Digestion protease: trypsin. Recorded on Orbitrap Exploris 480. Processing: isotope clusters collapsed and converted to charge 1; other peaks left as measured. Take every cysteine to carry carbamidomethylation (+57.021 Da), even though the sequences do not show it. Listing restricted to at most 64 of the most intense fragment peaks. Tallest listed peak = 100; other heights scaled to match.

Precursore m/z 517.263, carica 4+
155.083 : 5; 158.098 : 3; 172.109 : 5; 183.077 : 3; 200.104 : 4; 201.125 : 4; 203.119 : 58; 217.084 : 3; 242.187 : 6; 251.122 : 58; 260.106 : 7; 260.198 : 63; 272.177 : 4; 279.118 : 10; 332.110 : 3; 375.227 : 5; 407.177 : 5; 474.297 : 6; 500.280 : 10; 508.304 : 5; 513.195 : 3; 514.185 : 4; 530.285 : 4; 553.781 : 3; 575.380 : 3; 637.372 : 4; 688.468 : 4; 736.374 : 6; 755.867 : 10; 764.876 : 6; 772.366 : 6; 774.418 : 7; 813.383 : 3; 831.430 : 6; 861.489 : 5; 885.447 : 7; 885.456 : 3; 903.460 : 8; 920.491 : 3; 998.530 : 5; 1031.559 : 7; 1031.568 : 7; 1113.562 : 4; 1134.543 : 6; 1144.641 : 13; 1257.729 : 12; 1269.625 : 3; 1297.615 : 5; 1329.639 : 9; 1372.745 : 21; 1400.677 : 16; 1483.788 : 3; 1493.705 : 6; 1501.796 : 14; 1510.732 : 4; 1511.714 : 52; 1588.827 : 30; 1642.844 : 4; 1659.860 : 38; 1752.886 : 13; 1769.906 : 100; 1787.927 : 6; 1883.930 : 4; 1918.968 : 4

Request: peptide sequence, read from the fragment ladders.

For the precursor at m/z 517.263 in charge state 4+, the neutral mass is 2065.023 Da.

y ladder as read from the C-terminus, with water plus a proton (19.018) as the base:
y2 260.198: +241.180 = a gap that fits K + L/I (order open)
y3 375.227: +115.029 = D
y4 474.297: +99.070 = V
y6 774.418: +300.121 = a gap that fits H + Y, or N + W (order open)
y7 903.460: +129.042 = E
y8 1031.559: +128.099 = K
y9 1144.641: +113.082 = L/I
y10 1257.729: +113.088 = L/I
y11 1372.745: +115.016 = D
y12 1501.796: +129.051 = E
y13 1588.827: +87.031 = S
y14 1659.860: +71.033 = A
y15 1787.927: +128.067 = Q
y16 1918.968: +131.041 = M
Spacing between the final y ion and MH+: 147.06 = F

b ladder from the N-terminus, baseline proton = 1.007:
b2 279.118: +278.111 = a gap that fits F + M (order open)
b3 407.177: +128.059 = Q

Putting the steps together: FMQASEDLLKE[300.121]VD[241.180]. This is not a full sequence. L is written for L/I.

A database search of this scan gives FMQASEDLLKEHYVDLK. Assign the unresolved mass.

HY weighs 300.122, for the gap of 300.121.
LK weighs 241.179, for the gap of 241.180.
Its calculated mass is 2065.019 Da, and the precursor gives 2065.023.

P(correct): 99%
Peak labels:
y15-18 1769.906
y2 260.198
a2 251.122
y14 1659.860
y13 1588.827
y11 1372.745
y12 1501.796
y9 1144.641
y10 1257.729
b2 279.118
y7 903.460
y8 1031.559
MQ internal 260.106
y6 774.418
y7-18 885.447
y15 1787.927
y4 474.297
y2-18 242.187
b3 407.177
y3 375.227
QA-28 internal 172.109
QA internal 200.104
y16 1918.968
y13^3 530.285
y14-17 1642.844
y12-18 1483.788
y15-18^2 885.456
SED internal 332.110
SE internal 217.084